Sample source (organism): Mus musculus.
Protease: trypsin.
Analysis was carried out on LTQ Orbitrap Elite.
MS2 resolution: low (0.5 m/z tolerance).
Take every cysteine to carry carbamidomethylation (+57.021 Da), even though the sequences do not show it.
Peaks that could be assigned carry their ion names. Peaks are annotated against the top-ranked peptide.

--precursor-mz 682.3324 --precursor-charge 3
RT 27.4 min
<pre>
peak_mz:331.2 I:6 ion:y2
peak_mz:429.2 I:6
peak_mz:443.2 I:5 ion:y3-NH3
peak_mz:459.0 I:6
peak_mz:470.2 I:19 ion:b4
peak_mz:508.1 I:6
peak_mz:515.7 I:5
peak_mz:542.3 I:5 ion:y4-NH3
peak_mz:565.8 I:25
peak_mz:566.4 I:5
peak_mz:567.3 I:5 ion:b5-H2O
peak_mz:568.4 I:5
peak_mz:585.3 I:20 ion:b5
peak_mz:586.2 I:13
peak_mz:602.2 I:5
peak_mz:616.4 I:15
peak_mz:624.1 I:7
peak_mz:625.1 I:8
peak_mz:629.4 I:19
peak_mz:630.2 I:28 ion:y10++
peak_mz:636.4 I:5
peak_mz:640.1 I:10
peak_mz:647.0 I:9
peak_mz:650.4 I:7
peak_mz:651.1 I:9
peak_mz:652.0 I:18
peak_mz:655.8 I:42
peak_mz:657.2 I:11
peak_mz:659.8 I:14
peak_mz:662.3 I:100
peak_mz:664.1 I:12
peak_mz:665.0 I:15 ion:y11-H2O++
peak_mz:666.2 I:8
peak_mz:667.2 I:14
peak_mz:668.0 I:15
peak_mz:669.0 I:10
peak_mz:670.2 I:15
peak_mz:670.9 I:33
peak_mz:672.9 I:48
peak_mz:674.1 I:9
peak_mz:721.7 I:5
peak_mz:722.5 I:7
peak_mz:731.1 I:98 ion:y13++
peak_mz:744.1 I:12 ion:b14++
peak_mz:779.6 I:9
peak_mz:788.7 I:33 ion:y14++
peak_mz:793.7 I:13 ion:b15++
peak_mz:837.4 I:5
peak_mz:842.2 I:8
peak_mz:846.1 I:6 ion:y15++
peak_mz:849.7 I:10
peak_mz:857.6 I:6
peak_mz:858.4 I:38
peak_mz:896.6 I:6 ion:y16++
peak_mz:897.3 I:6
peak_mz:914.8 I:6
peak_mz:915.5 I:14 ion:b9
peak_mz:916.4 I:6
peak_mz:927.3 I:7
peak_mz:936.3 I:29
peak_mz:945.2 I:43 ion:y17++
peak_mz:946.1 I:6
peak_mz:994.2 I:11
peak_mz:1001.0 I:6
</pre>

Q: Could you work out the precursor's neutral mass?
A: 2043.975 Da, from (m/z − 1.00728) × 3.

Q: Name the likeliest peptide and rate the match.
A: RPTDDGGSEITGYHVERR, confident